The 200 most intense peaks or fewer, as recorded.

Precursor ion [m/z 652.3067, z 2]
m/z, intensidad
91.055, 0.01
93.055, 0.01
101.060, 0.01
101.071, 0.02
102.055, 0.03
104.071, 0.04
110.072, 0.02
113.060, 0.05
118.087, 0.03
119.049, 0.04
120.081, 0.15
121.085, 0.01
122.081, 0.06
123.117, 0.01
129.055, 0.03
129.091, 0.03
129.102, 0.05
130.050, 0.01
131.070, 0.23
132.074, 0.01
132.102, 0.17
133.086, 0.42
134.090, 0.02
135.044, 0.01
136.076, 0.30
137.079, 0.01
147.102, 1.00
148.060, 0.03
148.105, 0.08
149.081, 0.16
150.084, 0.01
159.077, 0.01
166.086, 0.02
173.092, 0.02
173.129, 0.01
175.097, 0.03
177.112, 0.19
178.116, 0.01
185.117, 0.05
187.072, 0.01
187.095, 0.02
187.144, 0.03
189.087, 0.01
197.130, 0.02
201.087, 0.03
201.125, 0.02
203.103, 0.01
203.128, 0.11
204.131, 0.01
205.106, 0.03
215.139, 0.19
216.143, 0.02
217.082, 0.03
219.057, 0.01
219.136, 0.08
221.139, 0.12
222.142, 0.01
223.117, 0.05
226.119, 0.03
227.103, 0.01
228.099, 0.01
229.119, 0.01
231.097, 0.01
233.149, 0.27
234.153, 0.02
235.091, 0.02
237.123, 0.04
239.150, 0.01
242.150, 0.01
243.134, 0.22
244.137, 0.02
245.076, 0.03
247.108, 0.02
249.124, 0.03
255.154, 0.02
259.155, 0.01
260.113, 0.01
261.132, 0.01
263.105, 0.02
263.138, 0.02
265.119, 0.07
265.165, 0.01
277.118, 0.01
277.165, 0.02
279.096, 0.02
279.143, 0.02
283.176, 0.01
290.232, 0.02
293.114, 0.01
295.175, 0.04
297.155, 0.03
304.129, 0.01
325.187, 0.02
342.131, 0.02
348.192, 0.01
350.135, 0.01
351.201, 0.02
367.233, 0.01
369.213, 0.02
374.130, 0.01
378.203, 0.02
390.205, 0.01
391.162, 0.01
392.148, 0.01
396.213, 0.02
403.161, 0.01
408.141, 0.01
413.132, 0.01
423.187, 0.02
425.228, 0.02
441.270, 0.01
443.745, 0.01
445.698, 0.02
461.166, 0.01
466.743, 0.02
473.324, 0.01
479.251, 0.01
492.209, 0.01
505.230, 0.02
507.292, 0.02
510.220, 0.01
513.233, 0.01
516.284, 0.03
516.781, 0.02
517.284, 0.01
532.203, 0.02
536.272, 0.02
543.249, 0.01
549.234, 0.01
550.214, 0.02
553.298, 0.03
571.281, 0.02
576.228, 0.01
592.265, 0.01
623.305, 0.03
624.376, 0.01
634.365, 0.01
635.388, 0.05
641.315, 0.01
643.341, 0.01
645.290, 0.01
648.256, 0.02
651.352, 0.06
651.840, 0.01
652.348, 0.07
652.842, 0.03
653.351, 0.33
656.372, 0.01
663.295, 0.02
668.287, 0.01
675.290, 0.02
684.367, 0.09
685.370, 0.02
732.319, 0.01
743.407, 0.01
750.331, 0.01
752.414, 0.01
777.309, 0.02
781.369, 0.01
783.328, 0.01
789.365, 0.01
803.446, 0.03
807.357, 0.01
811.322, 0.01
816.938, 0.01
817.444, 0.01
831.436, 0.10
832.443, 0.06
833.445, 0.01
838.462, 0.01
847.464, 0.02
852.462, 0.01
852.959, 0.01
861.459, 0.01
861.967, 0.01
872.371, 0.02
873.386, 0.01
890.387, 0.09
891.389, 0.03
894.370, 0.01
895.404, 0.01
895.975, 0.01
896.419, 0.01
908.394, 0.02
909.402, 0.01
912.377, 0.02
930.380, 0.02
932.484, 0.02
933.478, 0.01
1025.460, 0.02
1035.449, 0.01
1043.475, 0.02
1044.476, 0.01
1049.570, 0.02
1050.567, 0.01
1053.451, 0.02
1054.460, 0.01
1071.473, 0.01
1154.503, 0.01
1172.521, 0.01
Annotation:
  136.076 immonium Y
  233.149 y2+
  243.134 b2+
  215.139 a2+
  132.102 y1+
  120.081 immonium F
  890.387 b9-H2O+
  102.055 immonium E
  891.389 b9-H2O+ M+1
  623.305 y6-H2O+
  1043.475 y10-H2O+
  1053.451 b10-H2O+
  908.394 b9+
  663.295 b6+
  234.153 y2+ M+1
  378.203 y3-H2O+
  396.213 y3+
  536.272 y5-H2O+
  244.137 b2+ M+1
  505.230 b4+
  423.187 internal GTYT
  216.143 a2+ M+1
  1044.476 y10-H2O+ M+1
  750.331 b7+
  390.205 b3+
  137.079 immonium Y M+1
  781.369 y8-H2O+
  392.148 internal EFD
  1071.473 b10+
  909.402 b9+ M+1
  645.290 b6-H2O+
  350.135 internal FDS
  641.315 y6+
  592.265 b5+
  1154.503 b11-H2O+
  807.357 b8+
  479.251 y4-H2O+
  121.085 immonium F M+1
  1172.521 b11+
  732.319 b7-H2O+
  1054.460 b10-H2O+ M+1
Candidates, best first: {"IEFDSASGTYTL": 0.99}
Modifications: none
Formula: C58H86N12O22
Bond coverage: 10 of 11
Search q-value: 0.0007
Protein: Dolichyl-diphosphooligosaccharide--protein glycosyltransferase subunit 2 (RPN2, P04844)
Protein's organism: Homo sapiens
Order not shown by the fragments: I1-E2

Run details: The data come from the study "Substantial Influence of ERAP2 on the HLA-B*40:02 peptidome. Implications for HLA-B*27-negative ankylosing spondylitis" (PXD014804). Taxon: Homo sapiens. The sample: strain: HMy2.C1R transfected with HLA-B*40:02; material: B lymphoblastoid cells; extract: HLA class I-bound peptides (W6/32 immunoaffinity, acid elution). The peptides were not produced by a protease digestion step. Instrument: Q Exactive; fragmentation: HCD.